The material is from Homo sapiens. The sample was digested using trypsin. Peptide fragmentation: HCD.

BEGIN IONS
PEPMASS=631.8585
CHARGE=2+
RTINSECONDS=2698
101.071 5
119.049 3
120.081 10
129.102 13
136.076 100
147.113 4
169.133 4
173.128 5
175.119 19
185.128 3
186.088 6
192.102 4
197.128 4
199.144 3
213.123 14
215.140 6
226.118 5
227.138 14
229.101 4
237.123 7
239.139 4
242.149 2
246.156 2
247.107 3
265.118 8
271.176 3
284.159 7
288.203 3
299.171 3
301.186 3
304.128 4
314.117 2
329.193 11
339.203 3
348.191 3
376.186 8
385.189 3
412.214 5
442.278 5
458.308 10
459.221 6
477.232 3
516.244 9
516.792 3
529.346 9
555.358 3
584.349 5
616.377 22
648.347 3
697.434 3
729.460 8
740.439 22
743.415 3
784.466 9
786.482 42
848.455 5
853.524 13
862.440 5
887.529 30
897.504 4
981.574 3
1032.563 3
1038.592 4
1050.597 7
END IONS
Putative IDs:
* [+42.0106]-GIYTGLSAGLLR [99%]
Modifications: acetylation on the N-terminus | Monoisotopic mass: 1261.7030 Da | Precursor error: -0.5 ppm | Backbone bonds with an ion: 9 of 11 | Measured neutral mass: 1261.702 Da
Fragment matches: y1 175.119, y2 288.203, y4 458.308, y5 529.346, y6 616.377, y7 729.460, y8 786.482, y9 887.529, y10 1050.597, b2 213.123, b3 376.186, b4 477.232, y2-NH3 271.176, y10-H2O++ 516.792, b4-H2O 459.221, b5-H2O 516.244, a2 185.128, a3 348.191, internal YT-CO 237.123, internal AGL 242.149, internal YT-H2O 247.107, internal YT 265.118, imm. Y 136.076